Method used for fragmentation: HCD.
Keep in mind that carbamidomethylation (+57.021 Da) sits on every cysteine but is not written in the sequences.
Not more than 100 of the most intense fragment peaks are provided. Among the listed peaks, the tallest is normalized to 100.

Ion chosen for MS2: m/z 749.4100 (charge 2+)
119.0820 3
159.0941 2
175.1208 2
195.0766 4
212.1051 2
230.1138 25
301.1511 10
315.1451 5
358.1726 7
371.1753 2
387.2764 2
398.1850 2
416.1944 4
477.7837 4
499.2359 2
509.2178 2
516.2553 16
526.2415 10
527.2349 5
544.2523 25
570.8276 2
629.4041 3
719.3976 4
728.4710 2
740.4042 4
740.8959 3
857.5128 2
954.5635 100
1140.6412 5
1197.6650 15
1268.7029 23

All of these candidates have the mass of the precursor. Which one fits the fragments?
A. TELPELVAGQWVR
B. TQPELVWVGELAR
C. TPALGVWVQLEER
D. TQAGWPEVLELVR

Choose D, TQAGWPEVLELVR. Looking at matched b and y ions, we get 1 for A, 3 for B, 1 for C and 15 for D.

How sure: near certain, 99%
Ion assignments: 159.09 imm. W, 175.12 y_1, 212.11 b_2-H2O, 230.11 b_2, 301.15 b_3, 315.15 int AGW, 358.17 b_4, 387.28 y_3, 477.78 y_8++, 516.26 a_5, 526.24 b_5-H2O, 544.25 b_5, 570.83 y_9++, 629.40 y_5, 728.47 y_6, 740.40 p-H2O++, 740.90 p-NH3++, 857.51 y_7, 954.56 y_8, 1140.64 y_9, 1197.67 y_10, 1268.70 y_11